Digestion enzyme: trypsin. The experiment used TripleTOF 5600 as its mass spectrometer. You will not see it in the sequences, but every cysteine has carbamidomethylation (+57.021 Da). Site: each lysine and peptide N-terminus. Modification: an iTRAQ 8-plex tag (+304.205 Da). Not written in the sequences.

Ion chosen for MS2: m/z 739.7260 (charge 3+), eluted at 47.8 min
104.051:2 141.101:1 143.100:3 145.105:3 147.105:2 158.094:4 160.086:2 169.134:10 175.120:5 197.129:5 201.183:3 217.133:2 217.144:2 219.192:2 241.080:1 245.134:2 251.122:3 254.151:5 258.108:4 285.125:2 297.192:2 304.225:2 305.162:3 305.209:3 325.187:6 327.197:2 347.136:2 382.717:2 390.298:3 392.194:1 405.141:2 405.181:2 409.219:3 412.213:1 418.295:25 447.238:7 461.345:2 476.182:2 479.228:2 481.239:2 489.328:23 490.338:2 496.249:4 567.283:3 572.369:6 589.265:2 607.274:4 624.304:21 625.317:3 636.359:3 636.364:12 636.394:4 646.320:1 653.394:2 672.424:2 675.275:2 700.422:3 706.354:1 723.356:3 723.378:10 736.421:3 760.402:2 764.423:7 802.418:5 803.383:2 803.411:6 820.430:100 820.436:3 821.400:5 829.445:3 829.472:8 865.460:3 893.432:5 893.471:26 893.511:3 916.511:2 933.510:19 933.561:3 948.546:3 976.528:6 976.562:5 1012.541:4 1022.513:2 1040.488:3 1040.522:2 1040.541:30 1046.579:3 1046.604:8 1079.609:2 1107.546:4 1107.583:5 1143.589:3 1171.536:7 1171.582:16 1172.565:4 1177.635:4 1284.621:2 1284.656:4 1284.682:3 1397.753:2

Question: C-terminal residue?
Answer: R, that is, arginine.

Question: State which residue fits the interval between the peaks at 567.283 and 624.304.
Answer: Between the peaks lies a gap of 57.021, matching glycine (G), for which the residue mass is 57.021.

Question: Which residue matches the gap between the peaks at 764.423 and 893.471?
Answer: The match is glutamate (E): gap 129.048, residue mass 129.043.

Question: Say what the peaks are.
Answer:
M immonium 104.051
y1-NH3 158.094
internal PV-CO 169.134
y1 175.120
internal PV 197.129
internal PVG 254.151
internal QE 258.108
y2-NH3 305.162
tag ion 305.209
internal PVGA 325.187
internal AM(ox)Q 347.136
a1 390.298
y3-NH3 392.194
internal M(ox)QE 405.141
y3 409.219
b1 418.295
a2 461.345
internal AM(ox)QE 476.182
y4-NH3 479.228
b2 489.328
y4 496.249
y5 567.283
b3-CH4SO 572.369
y6-NH3 607.274
y6 624.304
b3 636.364
b4-CH4SO 700.422
y7-NH3 706.354
y7 723.378
b4 764.423
y8-H2O 802.418
y8-NH3 803.411
y8 820.430
b5-CH4SO 829.472
b5 893.471
y9 933.510
a6 1012.541
b6-H2O 1022.513
b6 1040.541
y10 1046.604
b7-CH4SO 1107.583
b7 1171.582
y11 1177.635
b8 1284.656
b9 1397.753

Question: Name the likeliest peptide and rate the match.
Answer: LAM(ox)QEFMILPVGASSFR, probability 99%

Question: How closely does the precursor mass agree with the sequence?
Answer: The deviation from the calculated m/z of 739.7286 is -3.5 ppm.